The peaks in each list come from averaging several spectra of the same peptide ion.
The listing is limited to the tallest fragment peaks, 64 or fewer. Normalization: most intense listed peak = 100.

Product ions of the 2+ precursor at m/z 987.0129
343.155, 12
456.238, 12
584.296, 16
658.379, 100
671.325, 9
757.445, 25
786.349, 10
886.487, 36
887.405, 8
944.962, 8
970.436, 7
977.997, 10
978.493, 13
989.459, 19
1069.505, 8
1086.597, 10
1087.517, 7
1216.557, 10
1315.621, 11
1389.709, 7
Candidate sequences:
1. NLDLQSDTTVEVPSIVSR [99%]
PTMs: none
Formula: C83H141N23O32
Share of listed intensity explained: 92%
Bond coverage: 9 of 17
Fragment ions:
658.38	y6
886.49	y8
757.45	y7
584.30	b5
978.49	parent-NH3++
343.16	b3
456.24	b4
1315.62	b12
786.35	b7
1086.60	y10
1216.56	b11
978.00	parent-H2O++
671.33	b6
1069.51	b10-H2O
887.41	b8
1389.71	y13
1087.52	b10
970.44	b9-H2O

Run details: The sample was sourced from Zea mays. Precursor fragmentation: CID.